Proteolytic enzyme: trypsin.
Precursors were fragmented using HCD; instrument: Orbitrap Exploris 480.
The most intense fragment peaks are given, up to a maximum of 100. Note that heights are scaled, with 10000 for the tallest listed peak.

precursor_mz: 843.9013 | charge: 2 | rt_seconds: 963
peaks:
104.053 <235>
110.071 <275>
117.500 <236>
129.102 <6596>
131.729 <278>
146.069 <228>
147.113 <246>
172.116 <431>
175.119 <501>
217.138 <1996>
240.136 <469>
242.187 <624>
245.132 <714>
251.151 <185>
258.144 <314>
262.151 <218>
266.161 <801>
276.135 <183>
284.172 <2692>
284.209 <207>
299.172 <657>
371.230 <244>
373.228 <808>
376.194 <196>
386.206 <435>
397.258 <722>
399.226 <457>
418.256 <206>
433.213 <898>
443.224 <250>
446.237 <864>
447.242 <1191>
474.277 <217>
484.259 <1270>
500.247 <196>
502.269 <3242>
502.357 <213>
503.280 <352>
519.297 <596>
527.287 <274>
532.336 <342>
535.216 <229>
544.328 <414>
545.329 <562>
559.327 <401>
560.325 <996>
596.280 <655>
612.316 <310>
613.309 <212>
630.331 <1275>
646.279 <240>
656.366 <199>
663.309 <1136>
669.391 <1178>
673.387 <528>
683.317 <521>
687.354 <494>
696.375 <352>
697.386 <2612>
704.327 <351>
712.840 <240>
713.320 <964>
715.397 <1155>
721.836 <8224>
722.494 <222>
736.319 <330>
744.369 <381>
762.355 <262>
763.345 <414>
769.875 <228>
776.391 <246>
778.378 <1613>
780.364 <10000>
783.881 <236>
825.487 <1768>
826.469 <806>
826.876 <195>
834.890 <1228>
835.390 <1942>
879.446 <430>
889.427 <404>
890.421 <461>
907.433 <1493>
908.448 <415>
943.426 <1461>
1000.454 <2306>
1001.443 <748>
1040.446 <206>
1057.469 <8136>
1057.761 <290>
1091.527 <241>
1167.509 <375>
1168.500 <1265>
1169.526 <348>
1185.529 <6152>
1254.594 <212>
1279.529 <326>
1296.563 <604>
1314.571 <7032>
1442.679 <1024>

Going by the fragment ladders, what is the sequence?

A neutral mass of 1685.788 Da follows from the precursor at m/z 843.9013 with charge 2+.

Beginning at water plus a proton (19.018), read the y ions from the C-terminus:
y1 175.119: +156.101 = R
y2 262.151: +87.032 = S
y3 376.194: +114.043 = N
y4 433.213: +57.019 = G
y5 596.280: +163.067 = Y
y6 683.317: +87.037 = S
y7 780.364: +97.047 = P
y8 943.426: +163.062 = Y
y9 1000.454: +57.028 = G
y10 1057.469: +57.015 = G
y11 1185.529: +128.060 = Q
y12 1314.571: +129.042 = E
Taking the last y ion from MH+ leaves 372.22 = an unassigned stretch

The b series goes from the N-terminus, and its starting value is a proton (1.007):
b2 245.132: +244.125 = a gap that may be F + P, or L/I + M (this step gives no order)
b3 373.228: +128.096 = K
b4 502.269: +129.041 = E
b5 630.331: +128.062 = Q
b6 687.354: +57.023 = G
b7 744.369: +57.015 = G
b8 907.433: +163.064 = Y
b10 1091.527: +184.094 = a gap that may be P + S (this step gives no order)
b11 1254.594: +163.067 = Y

Sequence with mass gaps: <gap 244.125>KEQGGYPSYGNSR.

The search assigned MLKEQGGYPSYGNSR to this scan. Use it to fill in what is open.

ML accounts for the 244.125 gap (calc. 244.125).
The whole peptide comes to 1685.783 Da, against 1685.788 measured.

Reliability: 0.99
Annotated peaks: 104.053 (imm M), 175.119 (y1), 217.138 (a2), 240.136 (int KE-18), 242.187 (int LK), 245.132 (b2), 258.144 (int KE), 262.151 (y2), 371.230 (int LKE), 373.228 (b3), 376.194 (y3), 386.206 (int KEQ), 433.213 (y4), 443.224 (int KEQG), 474.277 (a4), 484.259 (b4-18), 502.269 (b4), 596.280 (y5), 612.316 (b5-18), 630.331 (b5), 683.317 (y6), 687.354 (b6), 704.327 (b13-18(2+)), 713.320 (b13(2+)), 721.836 (y13(2+)), 744.369 (b7), 762.355 (y7-18), 778.378 (y14(2+)), 780.364 (y7), 834.890 (parent-18(2+)), 835.390 (parent-17(2+)), 889.427 (b8-18), 907.433 (b8), 943.426 (y8), 1000.454 (y9), 1040.446 (y10-17), 1057.469 (y10), 1091.527 (b10), 1167.509 (y11-18), 1168.500 (y11-17), 1185.529 (y11), 1254.594 (b11), 1296.563 (y12-18), 1314.571 (y12)